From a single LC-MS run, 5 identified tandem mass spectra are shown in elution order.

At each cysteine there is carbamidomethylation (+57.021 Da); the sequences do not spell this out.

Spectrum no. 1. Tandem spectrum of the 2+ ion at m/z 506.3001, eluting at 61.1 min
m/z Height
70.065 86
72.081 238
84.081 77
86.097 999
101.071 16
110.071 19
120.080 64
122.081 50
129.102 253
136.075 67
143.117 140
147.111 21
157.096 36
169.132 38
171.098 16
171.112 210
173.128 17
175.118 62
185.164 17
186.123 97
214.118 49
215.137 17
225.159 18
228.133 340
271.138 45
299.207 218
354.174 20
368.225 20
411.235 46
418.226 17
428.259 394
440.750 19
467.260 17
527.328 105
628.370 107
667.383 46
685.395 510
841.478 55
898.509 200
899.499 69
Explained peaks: P immonium (70.07); V immonium (72.08); L/I immonium (86.10); a(2) (129.10); int. GI-CO (143.12); b(2) (157.10); int. GI (171.11); y(1) (175.12); a(3) (186.12); b(3) (214.12); int. GGI (228.13); y(4)-NH3 (411.24); y(4) (428.26); b(6)-H2O (467.26); y(5) (527.33); y(6) (628.37); y(7)-H2O (667.38); y(7) (685.40)
Peptide call: VGGIGTVPVGR (confident)
Elemental formula: C44H78N14O13; Calculated mass: 1010.5873 Da; Mass error: -1.6 ppm; Backbone bonds with an ion: 7 of 10; Measured neutral mass: 1010.586 Da

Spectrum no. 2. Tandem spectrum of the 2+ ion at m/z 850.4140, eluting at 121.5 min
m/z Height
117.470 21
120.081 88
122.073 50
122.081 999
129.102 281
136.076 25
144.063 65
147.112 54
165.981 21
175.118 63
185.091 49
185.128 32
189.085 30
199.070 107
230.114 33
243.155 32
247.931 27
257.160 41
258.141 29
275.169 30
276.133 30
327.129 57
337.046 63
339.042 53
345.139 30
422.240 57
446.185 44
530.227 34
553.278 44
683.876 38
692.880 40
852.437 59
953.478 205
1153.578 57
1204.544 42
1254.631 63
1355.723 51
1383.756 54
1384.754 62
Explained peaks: F immonium (120.08); y(1)-H2O (129.10); y(1) (147.11); a(2) (189.09); b(2)-H2O (199.07); y(2)-H2O (257.16); y(2)-NH3 (258.14); y(2) (275.17); b(3)-H2O (327.13); b(3) (345.14); y(3) (422.24); b(4) (446.19); y(4) (553.28); y(7) (852.44); y(8) (953.48); y(10) (1153.58); y(11) (1254.63)
Peptide call: DTQTTTVTGIEMFQK (confident)
Elemental formula: C72H118N18O27S; Calculated mass: 1698.8135 Da; Mass error: -0.0 ppm; Backbone bonds with an ion: 9 of 14; Measured neutral mass: 1698.813 Da

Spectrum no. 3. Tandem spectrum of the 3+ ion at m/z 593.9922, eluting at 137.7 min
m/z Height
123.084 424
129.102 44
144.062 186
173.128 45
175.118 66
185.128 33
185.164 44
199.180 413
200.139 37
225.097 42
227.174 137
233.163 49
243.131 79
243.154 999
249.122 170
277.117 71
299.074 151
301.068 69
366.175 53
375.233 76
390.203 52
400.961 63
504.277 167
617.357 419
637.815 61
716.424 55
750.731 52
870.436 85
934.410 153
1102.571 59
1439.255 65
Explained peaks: y(1) (175.12); a(2) (199.18); b(2) (227.17); int. DIH (366.18); y(3) (375.23); y(4) (504.28); y(5) (617.36); y(6) (716.42)
Peptide call: LIDIHSPSNSVLESLR (fairly confident)
Elemental formula: C77H130N22O26; Calculated mass: 1778.9527 Da; Mass error: +1.2 ppm; Backbone bonds with an ion: 6 of 15; Measured neutral mass: 1778.955 Da

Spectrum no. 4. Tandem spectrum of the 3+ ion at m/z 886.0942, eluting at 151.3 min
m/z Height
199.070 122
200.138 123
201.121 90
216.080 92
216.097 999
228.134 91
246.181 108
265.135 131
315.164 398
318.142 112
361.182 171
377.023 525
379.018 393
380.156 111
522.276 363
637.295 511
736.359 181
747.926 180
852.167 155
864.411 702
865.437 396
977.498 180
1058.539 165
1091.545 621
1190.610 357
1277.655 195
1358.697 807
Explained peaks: b(2)-NH3 (199.07); int. QV-CO (200.14); b(2) (216.10); int. QV (228.13); b(3) (315.16); y(3) (361.18); y(5) (637.30); y(6) (736.36); y(7) (864.41); y(8) (977.50); y(9) (1091.55); y(10) (1190.61); y(12) (1358.70)
Peptide call: SQVFSTYQDNQPAVNIQVFEGER (fairly confident)
Elemental formula: C116H174N32O40; Calculated mass: 2655.2565 Da; Mass error: +1.6 ppm; Backbone bonds with an ion: 10 of 22; Measured neutral mass: 2655.261 Da

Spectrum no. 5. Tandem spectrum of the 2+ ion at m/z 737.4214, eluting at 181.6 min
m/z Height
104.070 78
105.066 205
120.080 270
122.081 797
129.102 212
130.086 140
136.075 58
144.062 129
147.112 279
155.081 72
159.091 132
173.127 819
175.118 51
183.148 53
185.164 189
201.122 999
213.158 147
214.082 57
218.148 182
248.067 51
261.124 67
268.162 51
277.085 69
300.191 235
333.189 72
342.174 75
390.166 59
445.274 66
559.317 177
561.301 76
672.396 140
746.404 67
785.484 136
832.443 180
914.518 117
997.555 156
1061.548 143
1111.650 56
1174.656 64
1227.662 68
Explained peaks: y(1)-H2O (129.10); y(1)-NH3 (130.09); y(1) (147.11); a(2) (173.13); int. VI-CO (185.16); b(2) (201.12); int. VI (213.16); y(2) (218.15); int. IM(ox) (261.12); int. M(ox)E (277.09); b(3) (300.19); int. INN (342.17); int. IM(ox)E (390.17); y(4) (445.27); y(5) (559.32); y(6) (672.40); y(7) (785.48); y(8) (914.52); y(9)-CH4SO (997.56); y(9) (1061.55)
Peptide call: TVVIM(ox)ELINNIAK (confident)
Elemental formula: C65H116N16O20S; Calculated mass: 1472.8273 Da; Mass error: +0.7 ppm; Backbone bonds with an ion: 10 of 12; Measured neutral mass: 1472.828 Da

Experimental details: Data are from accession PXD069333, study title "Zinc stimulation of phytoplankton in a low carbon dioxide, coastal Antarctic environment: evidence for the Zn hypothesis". Shipboard incubation experiments with natural coastal Antarctic phytoplankton communities tested whether zinc, iron and vitamin B12 limit growth. Seawater was amended with iron, zinc, B12, combinations, or the iron chelator desferrioxamine B, and the biomass was analysed by metaproteomics to detect zinc and iron stress proteins. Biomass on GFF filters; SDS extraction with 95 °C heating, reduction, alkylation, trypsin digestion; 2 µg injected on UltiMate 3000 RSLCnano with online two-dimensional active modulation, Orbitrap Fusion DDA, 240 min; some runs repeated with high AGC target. Sample conditions: organism: marine phytoplankton community (marine metagenome); material: seawater particulate biomass on GFF filter; setting: coastal Antarctic surface ocean, shipboard incubation; treatment: zinc. The protease here was trypsin. Spectrometer: Orbitrap Fusion.